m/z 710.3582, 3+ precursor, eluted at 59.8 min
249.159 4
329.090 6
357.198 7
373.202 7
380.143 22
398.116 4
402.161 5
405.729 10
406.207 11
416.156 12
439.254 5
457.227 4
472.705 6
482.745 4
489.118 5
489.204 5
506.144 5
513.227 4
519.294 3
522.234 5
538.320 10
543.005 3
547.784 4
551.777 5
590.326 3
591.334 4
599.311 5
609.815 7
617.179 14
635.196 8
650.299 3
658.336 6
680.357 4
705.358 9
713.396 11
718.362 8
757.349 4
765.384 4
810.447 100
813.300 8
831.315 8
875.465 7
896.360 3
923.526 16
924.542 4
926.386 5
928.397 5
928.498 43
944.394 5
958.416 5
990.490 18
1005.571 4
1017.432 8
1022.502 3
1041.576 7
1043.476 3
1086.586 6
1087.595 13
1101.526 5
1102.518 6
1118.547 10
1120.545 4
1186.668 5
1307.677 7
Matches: {"[Carbamidomethyl]-EC[Carbamidomethyl]C[Carbamidomethyl]QPVLVYIPPQAELR": 0.35, "E[Carbamidomethyl]C[Carbamidomethyl]C[Carbamidomethyl]QPVLVYIPPQAELR": 0.05, "other": 0.60}
The fragments leave the site open.
Marked peaks (top candidate): y6 at 713.396 | y6^2 at 357.198 | y7 at 810.447 | y7^2 at 405.729 | y8 at 923.526 | y9 at 1086.586 | b4 at 635.196 | b6 at 831.315 | b7 at 944.394 | b8 at 1043.476 | y5-17 at 599.311 | b2-18 at 329.090 | b3-18 at 489.118 | b4-18 at 617.179 | b6-18 at 813.300 | b7-18 at 926.386

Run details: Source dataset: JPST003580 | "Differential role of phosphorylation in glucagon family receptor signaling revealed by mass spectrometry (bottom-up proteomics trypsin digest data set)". The sample originates from Homo sapiens. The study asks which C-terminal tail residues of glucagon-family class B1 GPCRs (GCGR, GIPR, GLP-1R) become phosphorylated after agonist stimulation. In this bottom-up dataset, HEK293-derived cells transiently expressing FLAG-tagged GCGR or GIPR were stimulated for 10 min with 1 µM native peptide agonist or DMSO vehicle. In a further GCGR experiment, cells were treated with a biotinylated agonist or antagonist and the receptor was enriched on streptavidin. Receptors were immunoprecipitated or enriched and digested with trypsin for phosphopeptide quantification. Recorded for this sample: strain: FreeStyle 293-F; material: cells; treatment: biotinylated GCGR antagonist; dose: 1 µM; time: 10 min. Protease: trypsin.